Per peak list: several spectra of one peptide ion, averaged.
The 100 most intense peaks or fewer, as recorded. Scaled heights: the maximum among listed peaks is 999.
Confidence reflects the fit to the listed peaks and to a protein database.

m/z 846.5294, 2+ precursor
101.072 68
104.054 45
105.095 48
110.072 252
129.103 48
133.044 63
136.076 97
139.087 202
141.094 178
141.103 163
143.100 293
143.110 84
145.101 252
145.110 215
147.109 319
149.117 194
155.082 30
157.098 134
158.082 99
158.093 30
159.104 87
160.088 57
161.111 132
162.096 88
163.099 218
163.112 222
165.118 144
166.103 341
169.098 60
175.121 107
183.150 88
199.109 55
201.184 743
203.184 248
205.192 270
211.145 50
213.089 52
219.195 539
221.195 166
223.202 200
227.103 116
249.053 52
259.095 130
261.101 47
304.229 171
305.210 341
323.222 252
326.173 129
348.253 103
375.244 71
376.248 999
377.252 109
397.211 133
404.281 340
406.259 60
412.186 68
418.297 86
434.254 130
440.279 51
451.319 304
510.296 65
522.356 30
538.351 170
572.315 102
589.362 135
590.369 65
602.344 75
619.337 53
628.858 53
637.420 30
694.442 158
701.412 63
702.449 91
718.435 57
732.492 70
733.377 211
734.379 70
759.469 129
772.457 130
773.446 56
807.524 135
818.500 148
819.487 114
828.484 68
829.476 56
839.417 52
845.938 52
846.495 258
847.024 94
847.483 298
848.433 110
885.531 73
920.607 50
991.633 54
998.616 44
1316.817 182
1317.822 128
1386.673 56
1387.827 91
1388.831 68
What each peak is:
mz,ion
305.210,cleaved tag
326.173,internal PEV
348.253,a1+
376.248,b1+
377.252,b1+ iso1
397.211,internal PEVA
451.319,y1+
510.296,internal PEVAI
538.351,y2+
602.344,b3+
637.420,y3+
694.442,y4+
701.412,b4+
772.457,b5+
807.524,y5+
885.531,b6+
920.607,y6+
991.633,y7+
998.616,b7+
1316.817,y10+
1317.822,y10+ iso1
First choice: (itraq8)-APEVAILGVSK(itraq8)
Estimated confidence: high
Cleavages seen: 9 of 10
Protein's organism: Escherichia coli
Stretches of unproven order: P2-E3

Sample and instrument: Taxonomy: Escherichia coli. The data were collected using HCD fragmentation.